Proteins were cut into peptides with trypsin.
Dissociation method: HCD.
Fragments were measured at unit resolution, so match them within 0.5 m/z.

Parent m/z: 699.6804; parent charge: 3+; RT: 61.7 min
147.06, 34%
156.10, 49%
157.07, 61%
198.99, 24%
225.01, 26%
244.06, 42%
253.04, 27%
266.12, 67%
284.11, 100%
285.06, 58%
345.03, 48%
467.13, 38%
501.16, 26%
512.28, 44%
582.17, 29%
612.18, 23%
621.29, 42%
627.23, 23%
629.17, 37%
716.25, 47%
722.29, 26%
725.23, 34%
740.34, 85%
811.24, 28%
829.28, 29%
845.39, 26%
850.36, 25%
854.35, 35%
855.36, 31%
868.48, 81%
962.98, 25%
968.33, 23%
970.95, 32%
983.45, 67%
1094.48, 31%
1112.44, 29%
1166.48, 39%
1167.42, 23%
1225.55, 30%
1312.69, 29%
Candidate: (carb)-LSQEFHSLEDKLDLDHK
Posterior probability: 85%
Mods: carbamylation on the N-terminus
Molecular formula: C91H141N25O32
Monoisotopic mass: 2096.0174 Da
Intensity explained: 55%
Backbone bonds with an ion: 14 of 16
Observed mass: 2096.019 Da
What each peak is: y1 147.06 | b1 157.07 | b2 244.06 | y2-H2O 266.12 | y2 284.11 | b4 501.16 | y4 512.28 | y5 627.23 | y6-H2O 722.29 | y12++ 725.23 | y6 740.34 | b14++ or y7-H2O 850.36 | b7-H2O or y14-H2O++ 854.35 | y7 868.48 | y16++ 970.95 | y8 983.45 | y9 1112.44 | y10 1225.55 | y11 1312.69